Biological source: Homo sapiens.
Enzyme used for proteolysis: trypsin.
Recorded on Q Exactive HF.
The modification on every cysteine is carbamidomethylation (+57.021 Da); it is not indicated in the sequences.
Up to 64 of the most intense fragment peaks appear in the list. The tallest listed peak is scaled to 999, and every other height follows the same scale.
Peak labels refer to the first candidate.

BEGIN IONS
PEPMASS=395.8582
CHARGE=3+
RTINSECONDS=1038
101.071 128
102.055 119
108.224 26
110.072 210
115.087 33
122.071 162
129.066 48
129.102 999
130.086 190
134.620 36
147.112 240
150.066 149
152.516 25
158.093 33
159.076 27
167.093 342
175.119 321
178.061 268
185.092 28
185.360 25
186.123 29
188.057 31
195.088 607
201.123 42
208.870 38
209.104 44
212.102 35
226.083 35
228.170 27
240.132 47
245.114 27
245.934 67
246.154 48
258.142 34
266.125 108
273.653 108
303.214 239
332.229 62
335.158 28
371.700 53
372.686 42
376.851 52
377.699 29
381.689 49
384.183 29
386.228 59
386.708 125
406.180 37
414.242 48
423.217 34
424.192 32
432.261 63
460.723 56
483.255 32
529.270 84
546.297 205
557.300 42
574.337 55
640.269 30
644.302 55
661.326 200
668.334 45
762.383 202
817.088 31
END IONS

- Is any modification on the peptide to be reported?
  No, there is none to report.

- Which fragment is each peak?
  b2 at 195.088, a2 at 167.093, y1 at 175.119, y2 at 303.214, imm(H) at 110.072, y4 at 546.297, y5 at 661.326, internal AG-CO at 101.071, imm(E) at 102.055, y4(2+) at 273.653, b3 at 266.125, y4-NH3 at 529.270, y3 at 432.261, y8(2+) at 460.723, y5-NH3 at 644.302, y10(3+) at 376.851, y6(2+) at 381.689, internal AG at 129.066, y3-H2O at 414.242, internal EK-H2O at 240.132, internal HA at 209.104, y6-H2O(2+) at 372.686, b5-H2O at 406.180, internal EK at 258.142, y1-NH3 at 158.093, b5 at 424.192, b7 at 640.269, internal GT at 159.076

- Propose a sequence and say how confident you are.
  GHAGTTDNEKR
Probability correct: 99%